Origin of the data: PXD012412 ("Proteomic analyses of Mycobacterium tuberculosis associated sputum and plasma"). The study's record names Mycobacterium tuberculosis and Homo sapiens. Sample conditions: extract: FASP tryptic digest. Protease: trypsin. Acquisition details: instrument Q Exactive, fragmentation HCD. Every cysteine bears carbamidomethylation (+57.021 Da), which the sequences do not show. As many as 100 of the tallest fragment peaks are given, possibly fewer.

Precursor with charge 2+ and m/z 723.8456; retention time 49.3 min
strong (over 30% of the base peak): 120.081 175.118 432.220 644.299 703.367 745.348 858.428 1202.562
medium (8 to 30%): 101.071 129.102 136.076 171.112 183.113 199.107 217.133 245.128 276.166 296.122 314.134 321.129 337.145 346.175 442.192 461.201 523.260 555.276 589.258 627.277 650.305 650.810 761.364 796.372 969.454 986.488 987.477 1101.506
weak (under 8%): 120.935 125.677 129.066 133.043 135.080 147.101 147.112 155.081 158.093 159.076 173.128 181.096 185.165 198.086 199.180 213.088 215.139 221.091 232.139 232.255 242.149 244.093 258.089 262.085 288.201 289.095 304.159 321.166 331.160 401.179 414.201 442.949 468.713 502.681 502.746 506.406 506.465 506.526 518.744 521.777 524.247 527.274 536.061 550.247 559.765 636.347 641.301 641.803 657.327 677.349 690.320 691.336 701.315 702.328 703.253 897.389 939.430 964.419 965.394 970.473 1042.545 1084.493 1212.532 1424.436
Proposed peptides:
1) FPTDQLTPDQER [very strong, 99%]
Modifications: none; Error: -1.4 ppm; Source protein: Myeloperoxidase (MPO, P05164); Location: 237-248; Taxon: Homo sapiens; Precursor neutral mass: 1445.677 Da
Ions assigned:
- 101.071: imm Q
- 120.081: imm F
- 158.093: y1-NH3
- 171.112: int PT-CO
- 175.118: y1
- 181.096: int PT-H2O
- 199.107: int PT
- 213.088: int PD
- 215.139: int LT
- 217.133: a2
- 242.149: int QL
- 244.093: int DQ
- 245.128: b2
- 296.122: int PTD-H2O
- 304.159: y2
- 314.134: int PTD
- 346.175: b3
- 432.220: y3
- 442.192: int PTDQ
- 461.201: b4
- 555.276: int PTDQL
- 589.258: b5
- 627.277: y5-NH3
- 641.301: y11-H2O++
- 641.803: y11-NH3++
- 644.299: y5
- 650.305: y11++
- 650.810: y11++ isotope
- 745.348: y6
- 858.428: y7
- 969.454: y8-NH3
- 986.488: y8
- 1084.493: y9-NH3
- 1101.506: y9
- 1202.562: y10